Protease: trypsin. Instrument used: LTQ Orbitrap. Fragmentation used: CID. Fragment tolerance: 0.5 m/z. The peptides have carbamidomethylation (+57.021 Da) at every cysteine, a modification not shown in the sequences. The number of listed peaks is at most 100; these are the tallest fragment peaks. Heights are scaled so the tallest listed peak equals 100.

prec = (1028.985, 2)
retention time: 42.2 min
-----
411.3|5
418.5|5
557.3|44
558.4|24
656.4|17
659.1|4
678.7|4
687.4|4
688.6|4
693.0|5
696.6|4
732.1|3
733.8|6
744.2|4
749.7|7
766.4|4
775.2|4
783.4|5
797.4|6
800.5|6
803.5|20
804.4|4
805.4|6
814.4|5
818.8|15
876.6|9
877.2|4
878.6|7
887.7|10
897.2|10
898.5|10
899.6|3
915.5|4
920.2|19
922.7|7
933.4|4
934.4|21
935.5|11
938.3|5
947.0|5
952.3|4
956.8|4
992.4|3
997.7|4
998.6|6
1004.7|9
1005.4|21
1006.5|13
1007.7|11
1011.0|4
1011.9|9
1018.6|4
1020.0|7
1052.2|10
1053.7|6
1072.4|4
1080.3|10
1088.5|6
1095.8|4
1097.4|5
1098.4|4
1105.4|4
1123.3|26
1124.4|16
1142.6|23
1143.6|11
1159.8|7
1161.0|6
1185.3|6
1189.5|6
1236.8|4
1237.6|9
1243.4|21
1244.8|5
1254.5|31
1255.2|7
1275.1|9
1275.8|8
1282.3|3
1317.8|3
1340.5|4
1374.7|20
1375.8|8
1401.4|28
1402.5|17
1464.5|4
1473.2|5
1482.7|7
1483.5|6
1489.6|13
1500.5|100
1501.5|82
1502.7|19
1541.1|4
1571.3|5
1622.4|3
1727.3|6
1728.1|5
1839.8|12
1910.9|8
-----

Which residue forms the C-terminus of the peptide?
The residue is lysine (K).

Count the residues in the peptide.
18 residues in total.

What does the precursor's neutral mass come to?
Take the m/z, subtract 1.00728, multiply what remains by 2, and you get 2055.955 Da.

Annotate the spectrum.
y5+ (557.3), y6+ (656.4), y7+ (803.5), y8+ (934.4), y9+ (1005.4), y10+ (1142.6), y11+ (1243.4), y12+ (1374.7), y13+ (1489.6), y14++ (818.8), y15++ (876.6), b9+ (1052.2), b10+ (1123.3), b11+ (1254.5), b12+ (1401.4), b13+ (1500.5), b16+ (1839.8), b17+ (1910.9), b8-H2O+ (897.2), b10-H2O+ (1105.4), y16++ or b16++ (920.2), p-H2O++ (1020.0), y7+ isotope (804.4), y8+ isotope (935.5), y9+ isotope (1006.5), b10+ isotope (1124.4), y10+ isotope (1143.6), y12+ isotope (1375.8), b12+ isotope (1402.5), b13+ isotope (1501.5)

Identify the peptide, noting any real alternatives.
FASDFDMTHAMFVPEIAK
Estimated probability: 99%

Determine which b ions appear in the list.
b9, b10, b11, b12, b13, b16 and b17.

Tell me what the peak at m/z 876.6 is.
m/z 876.6: y15++, the last 15 residues (DFDMTHAMFVPEIAK), charge 2+.

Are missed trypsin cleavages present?
No missed cleavages.

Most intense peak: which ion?
mz=1500.5; ion=b13+; description=the first 13 residues (FASDFDMTHAMFV), charge 1+